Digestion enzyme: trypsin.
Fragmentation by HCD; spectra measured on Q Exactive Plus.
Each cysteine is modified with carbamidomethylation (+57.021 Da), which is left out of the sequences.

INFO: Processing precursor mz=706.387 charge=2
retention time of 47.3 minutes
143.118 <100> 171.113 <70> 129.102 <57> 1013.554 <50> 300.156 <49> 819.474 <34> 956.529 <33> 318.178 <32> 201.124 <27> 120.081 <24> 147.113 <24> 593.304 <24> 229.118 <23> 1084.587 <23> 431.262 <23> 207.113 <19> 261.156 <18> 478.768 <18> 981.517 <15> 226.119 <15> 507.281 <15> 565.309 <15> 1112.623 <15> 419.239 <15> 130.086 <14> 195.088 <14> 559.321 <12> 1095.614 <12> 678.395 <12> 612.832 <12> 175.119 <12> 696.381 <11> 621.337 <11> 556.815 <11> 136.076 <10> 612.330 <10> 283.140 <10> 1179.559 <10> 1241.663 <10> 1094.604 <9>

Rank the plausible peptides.
- GIEVGHIFQLGNK	99%

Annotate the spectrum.
- a2, 143.12
- b2, 171.11
- y1-18, 129.10
- y9, 1013.55
- b3, 300.16
- y7, 819.47
- y8, 956.53
- y3, 318.18
- int. EV-28, 201.12
- imm(F), 120.08
- y1, 147.11
- b6, 593.30
- int. EV, 229.12
- y4, 431.26
- y2, 261.16
- y8^2, 478.77
- b9, 981.52
- y9^2, 507.28
- a6, 565.31
- y10, 1112.62
- y1-17, 130.09
- int. GH, 195.09
- y5, 559.32
- b10 isotope, 1095.61
- y11-18^2 isotope, 612.83
- y11^2, 621.34
- y10^2, 556.82
- y11-18^2, 612.33
- y11, 1241.66
- b10, 1094.60

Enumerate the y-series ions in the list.
y1, y2, y3, y4, y5, y7, y8, y9, y10 and y11.